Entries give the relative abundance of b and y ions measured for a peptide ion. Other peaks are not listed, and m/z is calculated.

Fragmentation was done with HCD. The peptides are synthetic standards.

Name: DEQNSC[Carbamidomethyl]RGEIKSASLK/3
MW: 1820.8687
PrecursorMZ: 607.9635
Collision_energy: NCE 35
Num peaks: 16
147.113 100 y1
245.077 59 b2
260.197 25 y2
317.200 4 y6²⁺
347.229 18 y3
373.135 10 b3
373.742 10 y7²⁺
418.266 11 y4
505.298 35 y5
624.840 15 y11²⁺
633.393 20 y6
668.356 47 y12²⁺
725.378 93 y13²⁺
789.407 83 y14²⁺
1076.406 8 b9
1189.490 9 b10

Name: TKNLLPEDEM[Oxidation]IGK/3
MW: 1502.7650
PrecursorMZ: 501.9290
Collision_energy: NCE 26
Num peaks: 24
147.113 2 y1
204.134 4 y2
229.142 1 b4²⁺
230.150 3 b2
285.684 4 b5²⁺
317.218 2 y3
334.211 1 b6²⁺
344.193 2 b3
354.665 1 y6²⁺
398.732 1 b7²⁺
457.277 34 b4
464.254 3 y4
467.713 100 y8²⁺
524.255 2 y9²⁺
570.361 23 b5
593.296 4 y5
594.284 1 b10²⁺
667.414 1 b6
701.866 1 y12²⁺
708.323 17 y6
796.456 1 b7
837.366 11 y7
911.483 1 b8
934.419 51 y8

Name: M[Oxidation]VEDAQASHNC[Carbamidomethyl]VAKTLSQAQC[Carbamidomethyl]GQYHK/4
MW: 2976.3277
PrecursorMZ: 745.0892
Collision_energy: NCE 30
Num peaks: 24
147.113 12 y1
247.111 40 b2
284.172 13 y2
376.154 18 b3
447.235 9 y3
491.181 3 b4
496.224 3 y8²⁺
603.770 3 y10²⁺
632.315 15 y5
710.836 5 y12²⁺
729.337 100 b20³⁺
739.681 27 y19³⁺
763.360 15 y20³⁺
792.346 26 y6
806.046 4 y21³⁺
810.402 4 y14²⁺
829.725 10 y22³⁺
868.068 21 y23³⁺
920.404 22 y7
991.441 19 y8
996.973 11 y17²⁺
1144.537 6 y20²⁺
1206.532 17 y10
1319.616 9 y11

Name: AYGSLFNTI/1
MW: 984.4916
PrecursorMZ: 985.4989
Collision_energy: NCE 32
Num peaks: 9
132.102 6 y1
233.150 29 y2
235.108 100 b2
292.129 57 b3
347.193 8 y3
379.161 72 b4
492.245 35 b5
639.314 13 b6
753.357 7 b7

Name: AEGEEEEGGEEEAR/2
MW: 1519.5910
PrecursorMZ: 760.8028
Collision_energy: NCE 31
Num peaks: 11
201.087 43 b2
246.156 22 y2
258.108 21 b3
387.151 21 b4
504.241 16 y4
690.305 20 y6
747.327 100 y7
876.369 67 y8
1005.412 55 y9
1134.455 58 y10
1320.519 47 y12

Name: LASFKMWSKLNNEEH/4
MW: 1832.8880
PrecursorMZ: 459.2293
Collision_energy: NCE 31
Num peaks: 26
156.077 100 y1
185.128 27 b2
272.160 2 b3
285.119 16 y2
321.628 1 y5²⁺
378.170 4 y6²⁺
414.162 5 y3
442.217 10 y7²⁺
472.563 22 y11³⁺
485.733 17 y8²⁺
521.586 14 y12³⁺
528.205 12 y4
540.289 4 b9²⁺
550.596 54 y13³⁺
574.275 67 y14³⁺
578.773 34 y9²⁺
642.248 32 y5
644.293 47 y10²⁺
708.340 29 y11²⁺
755.332 25 y6
781.875 4 y12²⁺
825.391 4 y13²⁺
883.427 6 y7
970.459 11 y8
1156.538 4 y9
1287.579 2 y10

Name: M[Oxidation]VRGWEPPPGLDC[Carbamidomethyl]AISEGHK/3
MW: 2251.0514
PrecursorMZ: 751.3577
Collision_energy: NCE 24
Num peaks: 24
147.113 5 y1
341.193 4 y3
388.181 13 b6²⁺
436.708 49 b7²⁺
451.213 8 y8²⁺
485.234 18 b8²⁺
557.268 10 y5
562.271 7 b10²⁺
618.813 3 b11²⁺
642.306 7 y12²⁺
646.313 8 b5
670.352 8 y6
676.327 3 b12²⁺
690.832 30 y13²⁺
739.359 100 y14²⁺
741.389 7 y7
775.356 93 b6
872.408 13 b7
901.420 8 y8
1016.447 17 y9
1186.552 10 y11
1236.619 3 b11
1283.605 35 y12
1380.658 10 y13

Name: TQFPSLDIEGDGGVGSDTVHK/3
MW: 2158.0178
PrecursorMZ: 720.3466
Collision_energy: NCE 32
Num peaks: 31
147.113 9 y1
230.114 100 b2
284.172 25 y2
372.188 5 y7²⁺
377.182 19 b3
383.240 2 y3
421.722 6 y8²⁺
478.743 4 y10²⁺
484.288 10 y4
561.267 3 b5
599.315 5 y5
629.289 2 y13²⁺
674.351 4 b6
685.831 3 y14²⁺
686.347 11 y6
743.368 53 y7
789.378 7 b7
842.437 8 y8
843.402 7 y17²⁺
891.929 41 y18²⁺
899.458 7 y9
902.462 6 b8
956.480 32 y10
965.463 25 y19²⁺
1031.504 3 b9
1071.506 12 y11
1128.528 27 y12
1257.571 20 y13
1370.655 6 y14
1485.682 5 y15
1685.798 3 y17

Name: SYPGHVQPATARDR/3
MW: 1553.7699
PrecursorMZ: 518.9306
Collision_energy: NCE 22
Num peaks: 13
175.119 4 y1
251.103 17 b2
348.155 1 b3
393.714 1 y7²⁺
405.177 1 b4
457.744 4 y8²⁺
507.278 8 y9²⁺
542.236 1 b5
575.807 7 y10²⁺
604.318 13 y11²⁺
641.304 1 b6
652.845 100 y12²⁺
690.836 2 b13²⁺

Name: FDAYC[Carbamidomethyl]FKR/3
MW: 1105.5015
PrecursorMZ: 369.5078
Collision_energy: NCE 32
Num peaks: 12
175.119 46 y1
263.103 6 b2
303.214 13 y2
305.660 23 y4²⁺
334.140 1 b3
387.192 29 y5²⁺
422.710 9 y6²⁺
450.282 45 y3
480.224 4 y7²⁺
610.313 100 y4
773.376 42 y5
844.413 2 y6